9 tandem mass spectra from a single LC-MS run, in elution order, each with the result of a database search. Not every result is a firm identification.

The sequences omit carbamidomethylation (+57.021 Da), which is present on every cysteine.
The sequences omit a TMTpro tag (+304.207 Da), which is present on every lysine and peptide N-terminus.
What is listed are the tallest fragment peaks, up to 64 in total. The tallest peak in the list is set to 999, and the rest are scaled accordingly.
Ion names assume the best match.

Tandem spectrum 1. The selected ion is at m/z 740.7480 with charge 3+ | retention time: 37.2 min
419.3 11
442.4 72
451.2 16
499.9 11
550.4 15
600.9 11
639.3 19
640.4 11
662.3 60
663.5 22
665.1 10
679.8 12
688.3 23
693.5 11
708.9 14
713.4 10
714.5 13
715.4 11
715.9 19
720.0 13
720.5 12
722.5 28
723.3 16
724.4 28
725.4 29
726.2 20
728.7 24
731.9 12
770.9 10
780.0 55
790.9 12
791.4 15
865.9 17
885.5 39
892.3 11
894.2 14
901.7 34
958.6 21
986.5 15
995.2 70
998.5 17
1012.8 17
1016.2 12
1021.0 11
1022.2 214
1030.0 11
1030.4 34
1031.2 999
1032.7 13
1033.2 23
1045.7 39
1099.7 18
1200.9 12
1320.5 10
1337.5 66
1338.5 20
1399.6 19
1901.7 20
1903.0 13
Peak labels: 442.4 y2(2+) +KK; 780.0 y8(2+); 901.7 y11(2+) +AGD; 662.3 b4; 1337.5 b10; 885.5 b11(2+) +K; 663.5 b4 M+1; 1338.5 b10 M+1
Putative peptide: NAGDETQTTDKK
Conf.: 99%
Chemical formula: C75[13C]21H161N19[15N]6O33
Intensity explained: 15%
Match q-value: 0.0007

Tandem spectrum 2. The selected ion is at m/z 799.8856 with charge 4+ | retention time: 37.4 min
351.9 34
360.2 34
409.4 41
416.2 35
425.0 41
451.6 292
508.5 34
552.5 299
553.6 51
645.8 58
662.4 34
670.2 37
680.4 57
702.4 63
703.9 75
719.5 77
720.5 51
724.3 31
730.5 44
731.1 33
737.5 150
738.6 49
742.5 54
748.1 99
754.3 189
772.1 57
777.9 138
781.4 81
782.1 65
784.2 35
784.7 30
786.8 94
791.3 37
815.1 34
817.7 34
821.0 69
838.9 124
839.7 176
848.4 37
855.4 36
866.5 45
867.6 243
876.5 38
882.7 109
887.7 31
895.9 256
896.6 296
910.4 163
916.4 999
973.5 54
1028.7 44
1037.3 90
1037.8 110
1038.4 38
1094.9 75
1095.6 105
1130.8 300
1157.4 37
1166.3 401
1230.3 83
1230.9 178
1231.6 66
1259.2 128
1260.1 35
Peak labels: 451.6 y1 +K; 552.5 y2 +T; 680.4 y3 +Q; 737.5 y4 +G; 866.5 y5 +E; 817.7 b6; 781.4 b13(2+); 838.9 b14(2+) +N[+0.9840]; 867.6 b15(2+) +G; 1037.8 b19(2+); 1130.8 b21(2+) +DA; 1166.3 b22(2+) +A; 1230.9 b23(2+) +E; 1259.2 b24(2+) +G; 916.4 b26(3+) +QT; 719.5 y4-H2O; 553.6 y2 M+1; 738.6 y4 M+1
Putative peptide: AQGGQASEEGADRN[+0.9840]GGPGEDAAEGQTK
Conf.: 95%
Chemical formula: C116[13C]14H208N36[15N]4O53
Intensity explained: 52%
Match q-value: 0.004

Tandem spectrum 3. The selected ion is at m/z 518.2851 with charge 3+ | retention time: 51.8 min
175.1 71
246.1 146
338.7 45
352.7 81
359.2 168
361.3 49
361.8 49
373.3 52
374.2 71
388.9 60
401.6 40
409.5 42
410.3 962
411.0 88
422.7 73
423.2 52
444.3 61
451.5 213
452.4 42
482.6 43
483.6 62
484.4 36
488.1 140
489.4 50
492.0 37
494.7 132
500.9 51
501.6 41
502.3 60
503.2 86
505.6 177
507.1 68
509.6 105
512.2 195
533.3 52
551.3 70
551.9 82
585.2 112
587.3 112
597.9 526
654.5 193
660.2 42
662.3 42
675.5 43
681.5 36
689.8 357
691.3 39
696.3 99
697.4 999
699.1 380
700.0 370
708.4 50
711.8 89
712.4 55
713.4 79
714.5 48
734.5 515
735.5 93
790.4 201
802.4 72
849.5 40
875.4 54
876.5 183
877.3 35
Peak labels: 175.1 y1 +R; 246.1 y2 +A; 359.2 y3 +I; 488.1 y4 +E; 587.3 y5 +V; 734.5 y6 +F; 849.5 y7 +D; 352.7 b3(2+) +RNE; 410.3 b4(2+) +D; 533.3 b6(2+) +FV; 597.9 b7(2+) +E; 654.5 b8(2+) +I; 689.8 b9(2+) +A; 802.4 b4-NH3; 512.2 parent-H2O(3+); 735.5 y6 M+1
Putative peptide: RNEDFVEIAR
Conf.: 99%
Chemical formula: C61[13C]7H110N18[15N]2O21
Intensity explained: 43%
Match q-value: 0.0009

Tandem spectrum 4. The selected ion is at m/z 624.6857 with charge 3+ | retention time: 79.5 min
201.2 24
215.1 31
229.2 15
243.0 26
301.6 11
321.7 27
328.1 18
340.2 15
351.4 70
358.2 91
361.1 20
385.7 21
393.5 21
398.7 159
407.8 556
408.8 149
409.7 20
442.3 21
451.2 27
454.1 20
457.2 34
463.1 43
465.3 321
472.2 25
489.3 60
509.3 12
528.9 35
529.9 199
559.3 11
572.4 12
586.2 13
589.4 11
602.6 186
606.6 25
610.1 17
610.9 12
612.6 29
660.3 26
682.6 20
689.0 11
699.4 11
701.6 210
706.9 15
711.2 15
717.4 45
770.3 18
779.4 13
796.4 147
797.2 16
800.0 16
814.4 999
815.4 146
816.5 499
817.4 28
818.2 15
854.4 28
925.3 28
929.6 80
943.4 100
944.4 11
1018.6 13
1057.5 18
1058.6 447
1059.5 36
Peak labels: 943.4 y8; 701.6 b4; 816.5 b5 +D; 929.6 b6 +L; 465.3 b6(2+); 817.4 b5 M+1; 944.4 y8 M+1
Putative peptide: LDPADLQLLLDWVG
Conf.: 70%

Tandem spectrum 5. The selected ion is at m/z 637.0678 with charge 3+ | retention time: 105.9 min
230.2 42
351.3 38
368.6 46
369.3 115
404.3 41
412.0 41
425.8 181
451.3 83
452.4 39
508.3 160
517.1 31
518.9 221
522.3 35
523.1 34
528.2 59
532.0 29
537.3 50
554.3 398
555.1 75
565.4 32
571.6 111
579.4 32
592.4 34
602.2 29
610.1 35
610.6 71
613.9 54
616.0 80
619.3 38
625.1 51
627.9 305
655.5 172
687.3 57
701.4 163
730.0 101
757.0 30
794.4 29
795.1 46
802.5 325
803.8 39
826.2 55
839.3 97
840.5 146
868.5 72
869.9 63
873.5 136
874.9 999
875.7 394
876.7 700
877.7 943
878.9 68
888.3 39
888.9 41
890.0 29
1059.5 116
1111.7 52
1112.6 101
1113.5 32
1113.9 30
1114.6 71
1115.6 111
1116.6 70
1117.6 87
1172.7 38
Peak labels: 451.3 y1 +K; 508.3 y2 +G; 655.5 y3 +F; 802.5 y4 +F; 873.5 y5 +A; 1059.5 y6 +W; 1172.7 y7 +I; 369.3 b1(2+) +K; 425.8 b2(2+) +I; 518.9 b3(2+) +W; 554.3 b4(2+) +A; 627.9 b5(2+) +F; 701.4 b6(2+) +F; 730.0 b7(2+) +G
Putative peptide: KIWAFFGK
Conf.: 99%
Chemical formula: C76[13C]21H148N14[15N]6O18
Intensity explained: 31%
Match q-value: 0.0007

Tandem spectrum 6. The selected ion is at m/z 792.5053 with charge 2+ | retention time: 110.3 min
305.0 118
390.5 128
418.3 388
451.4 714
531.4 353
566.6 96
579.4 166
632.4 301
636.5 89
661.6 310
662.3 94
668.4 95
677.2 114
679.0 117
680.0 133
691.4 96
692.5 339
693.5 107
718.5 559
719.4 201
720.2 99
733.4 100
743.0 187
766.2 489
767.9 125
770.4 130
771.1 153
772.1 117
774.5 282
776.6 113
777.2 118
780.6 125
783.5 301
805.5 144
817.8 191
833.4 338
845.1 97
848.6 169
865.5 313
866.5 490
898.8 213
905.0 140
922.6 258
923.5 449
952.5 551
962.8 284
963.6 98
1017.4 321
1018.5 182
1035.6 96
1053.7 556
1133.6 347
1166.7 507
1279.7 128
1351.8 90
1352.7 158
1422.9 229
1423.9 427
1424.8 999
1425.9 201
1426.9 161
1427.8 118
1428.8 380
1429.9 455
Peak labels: 451.4 y1 +K; 661.6 y3 +PL; 718.5 y4 +G; 865.5 y5 +F; 952.5 y6 +S; 1053.7 y7 +T; 1166.7 y8 +L; 418.3 b1 +L; 531.4 b2 +L; 632.4 b3 +T; 866.5 b5 +SF; 923.5 b6 +G; 1133.6 b8 +PL; 1035.6 y7-H2O; 848.6 b5-H2O or y5-NH3; 783.5 parent-H2O(2+)
Putative peptide: LLTSFGPLK
Conf.: 99%
Chemical formula: C63[13C]14H128N12[15N]4O18
Intensity explained: 40%
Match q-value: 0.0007

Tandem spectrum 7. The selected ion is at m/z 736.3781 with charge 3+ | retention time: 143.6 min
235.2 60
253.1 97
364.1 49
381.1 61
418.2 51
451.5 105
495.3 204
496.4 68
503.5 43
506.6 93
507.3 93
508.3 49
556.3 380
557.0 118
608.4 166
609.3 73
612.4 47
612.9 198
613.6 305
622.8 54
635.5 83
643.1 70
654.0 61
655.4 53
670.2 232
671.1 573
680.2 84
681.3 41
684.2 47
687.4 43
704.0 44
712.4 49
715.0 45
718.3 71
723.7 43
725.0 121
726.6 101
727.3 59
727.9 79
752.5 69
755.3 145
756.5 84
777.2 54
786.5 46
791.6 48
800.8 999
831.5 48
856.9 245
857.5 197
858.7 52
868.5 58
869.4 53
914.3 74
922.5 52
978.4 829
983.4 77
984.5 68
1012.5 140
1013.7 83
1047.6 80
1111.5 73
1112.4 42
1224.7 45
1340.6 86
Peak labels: 253.1 y2 +PH; 381.1 y3 +Q; 495.3 y4 +N; 608.4 y5 +L; 755.3 y6 +F; 868.5 y7 +L; 983.4 y8 +D; 418.2 b1 +I; 752.5 b4 +SSC; 1012.5 b6 +ME; 1111.5 b7 +V; 556.3 b7(2+); 1224.7 b8 +L; 612.9 b8(2+); 670.2 b9(2+) +D; 800.8 b11(2+) +LF; 856.9 b12(2+) +L; 978.4 b14(2+) +NQ; 235.2 y2-H2O; 364.1 y3-NH3; 654.0 y11-H2O(2+); 791.6 b11-H2O(2+); 496.4 y4 M+1; 609.3 y5 M+1; 756.5 y6 M+1; 1013.7 b6 M+1; 1112.4 b7 M+1
Putative peptide: ISSCMEVLDLFLNQPH
Conf.: 90%
Chemical formula: C91[13C]7H156N22[15N]2O29S2
Intensity explained: 58%
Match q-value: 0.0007

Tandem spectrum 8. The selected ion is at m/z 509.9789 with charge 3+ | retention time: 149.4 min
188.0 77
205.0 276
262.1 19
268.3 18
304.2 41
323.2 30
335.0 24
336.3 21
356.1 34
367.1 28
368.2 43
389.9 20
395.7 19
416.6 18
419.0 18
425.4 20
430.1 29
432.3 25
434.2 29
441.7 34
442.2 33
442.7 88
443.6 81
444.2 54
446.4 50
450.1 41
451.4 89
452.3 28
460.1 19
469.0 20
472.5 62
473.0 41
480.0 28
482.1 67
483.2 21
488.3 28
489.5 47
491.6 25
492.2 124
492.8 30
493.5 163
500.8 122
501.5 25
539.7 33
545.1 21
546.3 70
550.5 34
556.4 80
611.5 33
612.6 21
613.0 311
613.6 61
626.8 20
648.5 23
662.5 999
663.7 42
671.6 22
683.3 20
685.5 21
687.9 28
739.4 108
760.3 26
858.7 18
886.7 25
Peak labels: 205.0 y1 +W; 304.2 y2 +V; 546.3 b3 +AIG; 442.7 b6(2+) +PQL; 492.2 b7(2+) +V; 613.0 b9(2+) +QL; 662.5 b10(2+) +V
Putative peptide: AIGPQLVQLVW
Conf.: 90%
Chemical formula: C67[13C]7H119N15[15N]2O17
Intensity explained: 46%
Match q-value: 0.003

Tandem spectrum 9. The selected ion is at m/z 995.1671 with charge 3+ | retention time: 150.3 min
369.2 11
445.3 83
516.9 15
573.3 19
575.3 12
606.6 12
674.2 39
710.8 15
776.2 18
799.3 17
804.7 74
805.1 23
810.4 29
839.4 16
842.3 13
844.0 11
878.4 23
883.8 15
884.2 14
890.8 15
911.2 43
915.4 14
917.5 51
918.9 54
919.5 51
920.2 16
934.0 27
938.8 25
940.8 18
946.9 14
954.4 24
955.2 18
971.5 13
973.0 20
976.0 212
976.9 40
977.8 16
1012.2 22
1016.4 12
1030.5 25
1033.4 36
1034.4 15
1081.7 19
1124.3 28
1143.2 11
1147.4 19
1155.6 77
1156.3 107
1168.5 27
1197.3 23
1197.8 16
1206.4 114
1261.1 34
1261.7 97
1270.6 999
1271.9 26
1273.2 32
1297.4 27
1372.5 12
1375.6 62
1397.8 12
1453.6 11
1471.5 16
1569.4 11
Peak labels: 445.3 y4; 674.2 y6 +TQ; 1033.4 y9 +PDF; 938.8 y16(2+); 1012.2 y17(2+) +F; 918.9 b13(2+); 976.0 b14(2+) +N; 1155.6 b17(2+) +PDF; 1206.4 b18(2+) +T; 1270.6 b19(2+) +Q; 1261.1 b19-H2O(2+); 1034.4 y9 M+1
Putative peptide: FLGPEIFFHPEFANPDFTQPISE
Conf.: 99%
Chemical formula: C137[13C]7H200N28[15N]2O39
Intensity explained: 57%
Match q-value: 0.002

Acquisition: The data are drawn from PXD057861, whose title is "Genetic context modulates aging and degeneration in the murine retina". The specimen is from Mus musculus. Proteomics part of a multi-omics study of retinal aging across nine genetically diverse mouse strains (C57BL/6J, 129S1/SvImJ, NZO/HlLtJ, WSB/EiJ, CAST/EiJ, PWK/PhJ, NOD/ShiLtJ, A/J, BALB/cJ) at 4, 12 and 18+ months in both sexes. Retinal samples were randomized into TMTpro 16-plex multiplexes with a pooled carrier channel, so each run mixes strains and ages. The sample: material: retina; mixed conditions: nine mouse strains at 4, 12 and 18 months, both sexes, plus pooled carrier channel. The digestion used trypsin. The spectra come from Orbitrap Eclipse, and fragmentation was by CID. Expect fragment mass errors of up to 0.5 m/z.